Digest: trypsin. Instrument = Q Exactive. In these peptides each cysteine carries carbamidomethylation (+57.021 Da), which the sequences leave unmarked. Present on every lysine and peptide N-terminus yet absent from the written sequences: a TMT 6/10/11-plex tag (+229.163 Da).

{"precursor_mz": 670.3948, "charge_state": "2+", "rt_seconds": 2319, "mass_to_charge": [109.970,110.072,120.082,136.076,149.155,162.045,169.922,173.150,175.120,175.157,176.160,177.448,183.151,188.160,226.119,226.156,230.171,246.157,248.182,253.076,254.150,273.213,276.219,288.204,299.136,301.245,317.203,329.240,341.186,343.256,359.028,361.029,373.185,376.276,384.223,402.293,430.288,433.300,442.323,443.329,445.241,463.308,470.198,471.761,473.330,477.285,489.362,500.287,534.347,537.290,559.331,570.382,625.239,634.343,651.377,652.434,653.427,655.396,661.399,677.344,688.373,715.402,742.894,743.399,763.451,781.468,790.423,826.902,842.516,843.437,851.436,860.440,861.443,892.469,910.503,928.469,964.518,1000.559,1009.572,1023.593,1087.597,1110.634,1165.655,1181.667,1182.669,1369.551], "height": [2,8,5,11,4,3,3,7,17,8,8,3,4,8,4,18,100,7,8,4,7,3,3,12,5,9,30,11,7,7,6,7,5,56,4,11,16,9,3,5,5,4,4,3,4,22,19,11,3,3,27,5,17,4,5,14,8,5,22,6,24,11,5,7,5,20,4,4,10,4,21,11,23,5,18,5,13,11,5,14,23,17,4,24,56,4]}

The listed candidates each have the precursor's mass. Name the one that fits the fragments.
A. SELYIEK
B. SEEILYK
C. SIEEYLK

Answer: C
The counts of b and y ions that match are 6 for A, 6 for B and 11 for C.

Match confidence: confident
Peak annotations:
  376.276 y(1)+ +K
  489.362 y(2)+ +L
  781.468 y(4)+ +EY
  910.503 y(5)+ +E
  1023.593 y(6)+ +I
  317.203 b(1)+ +S
  430.288 b(2)+ +I
  559.331 b(3)+ +E
  688.373 b(4)+ +E
  851.436 b(5)+ +Y
  964.518 b(6)+ +L
  763.451 y(4)-H2O+
  402.293 a(2)+
  661.399 precursor-H2O++
  136.076 Y immonium
  230.171 whole tag